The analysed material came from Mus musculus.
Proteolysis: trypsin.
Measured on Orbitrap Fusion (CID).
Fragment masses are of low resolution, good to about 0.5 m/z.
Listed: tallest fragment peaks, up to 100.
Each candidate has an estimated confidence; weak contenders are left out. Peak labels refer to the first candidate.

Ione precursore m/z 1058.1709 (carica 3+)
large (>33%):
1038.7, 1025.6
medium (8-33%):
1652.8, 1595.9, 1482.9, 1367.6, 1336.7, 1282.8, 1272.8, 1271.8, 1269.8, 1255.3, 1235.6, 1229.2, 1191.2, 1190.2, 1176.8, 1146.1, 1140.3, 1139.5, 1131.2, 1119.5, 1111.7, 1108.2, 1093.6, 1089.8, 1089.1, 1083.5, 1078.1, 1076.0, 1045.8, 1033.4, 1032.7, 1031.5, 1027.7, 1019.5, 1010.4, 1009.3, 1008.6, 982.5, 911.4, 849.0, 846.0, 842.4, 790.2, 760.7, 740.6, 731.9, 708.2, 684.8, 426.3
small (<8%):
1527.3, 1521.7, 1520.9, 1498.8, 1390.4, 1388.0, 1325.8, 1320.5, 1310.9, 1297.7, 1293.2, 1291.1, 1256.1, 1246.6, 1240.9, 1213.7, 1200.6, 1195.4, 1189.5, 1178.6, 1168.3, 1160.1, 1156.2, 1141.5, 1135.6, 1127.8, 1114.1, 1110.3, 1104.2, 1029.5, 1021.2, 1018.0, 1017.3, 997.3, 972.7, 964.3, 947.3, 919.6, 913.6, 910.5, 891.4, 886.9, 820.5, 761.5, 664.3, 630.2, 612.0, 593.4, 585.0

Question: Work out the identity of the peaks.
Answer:
mz,ion
426.3,y4
593.4,y5
664.3,y6
891.4,y8
1019.5,y9
1235.6,y11
1336.7,y12
846.0,y16^2
1031.5,y20^2
911.4,b7
1111.7,b9
1482.9,b13
1595.9,b14
1652.8,b15
1255.3,b23^2
1325.8,y13-H3PO4
740.6,y15-H3PO4^2
1093.6,b9-H2O
982.5,b8 or y20-H3PO4^2
1025.6,prec-H3PO4^3

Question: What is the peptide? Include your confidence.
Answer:
#1 [+229.1629]-LPSGPTEAEGQADLGPSTSEQNLAS[+79.9663]PGPR [99%]